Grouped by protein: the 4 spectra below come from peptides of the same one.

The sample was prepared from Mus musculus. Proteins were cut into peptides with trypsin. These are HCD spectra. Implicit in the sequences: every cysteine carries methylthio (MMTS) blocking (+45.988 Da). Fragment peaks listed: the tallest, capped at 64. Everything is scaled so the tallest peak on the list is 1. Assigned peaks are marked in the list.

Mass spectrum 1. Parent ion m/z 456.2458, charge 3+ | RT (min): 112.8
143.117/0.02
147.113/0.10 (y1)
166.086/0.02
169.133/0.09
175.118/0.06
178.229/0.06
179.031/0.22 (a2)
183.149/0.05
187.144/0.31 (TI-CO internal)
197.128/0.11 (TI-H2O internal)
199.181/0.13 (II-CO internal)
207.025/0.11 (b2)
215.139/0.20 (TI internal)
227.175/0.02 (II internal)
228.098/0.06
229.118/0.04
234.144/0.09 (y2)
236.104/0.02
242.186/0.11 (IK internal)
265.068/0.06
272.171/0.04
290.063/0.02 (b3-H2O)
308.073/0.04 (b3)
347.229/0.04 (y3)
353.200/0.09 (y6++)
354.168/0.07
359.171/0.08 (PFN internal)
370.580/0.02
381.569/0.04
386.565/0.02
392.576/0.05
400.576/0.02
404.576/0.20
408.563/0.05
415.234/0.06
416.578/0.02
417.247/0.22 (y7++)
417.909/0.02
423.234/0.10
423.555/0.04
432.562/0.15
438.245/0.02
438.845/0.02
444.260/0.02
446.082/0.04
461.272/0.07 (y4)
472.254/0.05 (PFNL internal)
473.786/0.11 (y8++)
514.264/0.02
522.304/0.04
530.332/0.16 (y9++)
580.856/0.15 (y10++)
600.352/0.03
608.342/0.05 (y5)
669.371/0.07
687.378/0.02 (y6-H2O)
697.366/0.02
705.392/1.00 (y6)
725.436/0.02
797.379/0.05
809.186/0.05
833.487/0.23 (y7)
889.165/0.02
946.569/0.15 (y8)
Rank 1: GCTIIKPFNLSK
Reliability: 99%
Other candidates: none found

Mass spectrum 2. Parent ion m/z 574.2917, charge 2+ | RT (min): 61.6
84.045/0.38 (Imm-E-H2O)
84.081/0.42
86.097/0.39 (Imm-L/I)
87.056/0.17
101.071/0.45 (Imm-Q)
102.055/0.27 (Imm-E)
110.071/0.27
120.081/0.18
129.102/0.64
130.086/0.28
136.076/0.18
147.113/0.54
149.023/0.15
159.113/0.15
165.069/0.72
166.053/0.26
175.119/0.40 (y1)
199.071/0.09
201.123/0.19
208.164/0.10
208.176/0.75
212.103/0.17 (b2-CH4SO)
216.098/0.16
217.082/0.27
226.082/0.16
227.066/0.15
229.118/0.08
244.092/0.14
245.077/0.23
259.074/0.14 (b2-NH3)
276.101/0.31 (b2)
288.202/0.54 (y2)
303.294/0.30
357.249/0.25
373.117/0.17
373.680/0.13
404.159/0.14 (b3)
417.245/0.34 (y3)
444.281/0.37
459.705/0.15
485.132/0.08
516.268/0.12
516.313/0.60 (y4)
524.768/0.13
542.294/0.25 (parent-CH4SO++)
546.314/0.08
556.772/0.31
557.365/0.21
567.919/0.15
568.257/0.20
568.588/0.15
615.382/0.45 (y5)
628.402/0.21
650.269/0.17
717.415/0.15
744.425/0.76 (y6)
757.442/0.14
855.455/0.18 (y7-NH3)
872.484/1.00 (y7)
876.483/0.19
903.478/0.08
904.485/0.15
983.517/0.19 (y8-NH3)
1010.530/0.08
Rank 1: M(+15.99)QQEVVELR
Reliability: 99%
Other candidates: none found

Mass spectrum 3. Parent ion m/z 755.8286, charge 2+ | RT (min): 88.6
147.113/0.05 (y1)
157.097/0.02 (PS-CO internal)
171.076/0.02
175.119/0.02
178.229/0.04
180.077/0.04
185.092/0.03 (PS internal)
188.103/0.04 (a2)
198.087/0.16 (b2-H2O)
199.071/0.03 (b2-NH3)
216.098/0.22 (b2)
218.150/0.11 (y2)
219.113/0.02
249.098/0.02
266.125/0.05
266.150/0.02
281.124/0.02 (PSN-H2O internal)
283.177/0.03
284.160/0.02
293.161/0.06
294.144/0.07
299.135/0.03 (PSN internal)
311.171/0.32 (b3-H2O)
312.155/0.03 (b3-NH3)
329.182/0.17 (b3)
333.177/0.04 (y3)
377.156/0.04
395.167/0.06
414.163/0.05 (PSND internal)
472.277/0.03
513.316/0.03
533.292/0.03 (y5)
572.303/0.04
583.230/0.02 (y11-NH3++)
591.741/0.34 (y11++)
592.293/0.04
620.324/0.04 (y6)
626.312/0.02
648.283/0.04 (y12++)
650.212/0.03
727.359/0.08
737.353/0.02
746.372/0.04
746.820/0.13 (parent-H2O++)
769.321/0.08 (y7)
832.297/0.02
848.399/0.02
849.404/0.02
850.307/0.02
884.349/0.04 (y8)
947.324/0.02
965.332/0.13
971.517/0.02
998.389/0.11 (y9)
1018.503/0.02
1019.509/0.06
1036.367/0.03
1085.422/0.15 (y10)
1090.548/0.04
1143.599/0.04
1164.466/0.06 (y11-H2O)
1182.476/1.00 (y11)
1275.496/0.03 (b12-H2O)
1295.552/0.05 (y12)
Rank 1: QSIPSNDCSSLDAK
Reliability: 99%
Other candidates: none found

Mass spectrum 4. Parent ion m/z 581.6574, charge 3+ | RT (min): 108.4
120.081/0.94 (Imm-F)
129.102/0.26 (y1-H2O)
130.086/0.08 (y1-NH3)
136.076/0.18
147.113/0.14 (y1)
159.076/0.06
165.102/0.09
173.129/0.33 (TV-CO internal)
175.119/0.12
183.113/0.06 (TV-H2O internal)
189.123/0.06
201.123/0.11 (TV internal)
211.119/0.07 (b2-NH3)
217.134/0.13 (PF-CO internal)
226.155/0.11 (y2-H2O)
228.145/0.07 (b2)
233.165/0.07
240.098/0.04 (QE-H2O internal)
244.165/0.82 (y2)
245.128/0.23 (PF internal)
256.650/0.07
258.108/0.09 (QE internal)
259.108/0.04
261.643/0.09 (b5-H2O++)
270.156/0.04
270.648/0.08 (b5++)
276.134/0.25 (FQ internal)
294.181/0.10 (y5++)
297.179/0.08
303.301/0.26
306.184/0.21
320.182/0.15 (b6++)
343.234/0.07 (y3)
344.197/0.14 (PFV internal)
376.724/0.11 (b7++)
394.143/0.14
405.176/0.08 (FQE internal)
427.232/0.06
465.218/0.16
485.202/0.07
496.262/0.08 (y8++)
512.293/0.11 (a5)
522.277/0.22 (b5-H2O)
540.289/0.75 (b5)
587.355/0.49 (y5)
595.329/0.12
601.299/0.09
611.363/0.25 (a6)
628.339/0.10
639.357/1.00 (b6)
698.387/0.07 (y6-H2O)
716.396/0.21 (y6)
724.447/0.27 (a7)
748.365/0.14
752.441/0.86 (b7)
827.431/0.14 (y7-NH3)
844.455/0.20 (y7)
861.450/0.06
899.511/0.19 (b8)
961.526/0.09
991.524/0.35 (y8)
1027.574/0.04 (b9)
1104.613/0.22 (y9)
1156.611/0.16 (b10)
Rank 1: ARPNTVIFQEPFVPK
Reliability: 99%
Other candidates: none found

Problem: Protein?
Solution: Targeting protein for Xklp2 (Tpx2, A2APB8).

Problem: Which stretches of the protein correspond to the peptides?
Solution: QSIPSNDCSSLDAK (93-106), MQQEVVELR (223-231), GCTIIKPFNLSK (302-313), ARPNTVIFQEPFVPK (626-640).

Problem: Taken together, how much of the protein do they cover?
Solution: The peptides include 50 of the 745 residues of the protein (7%).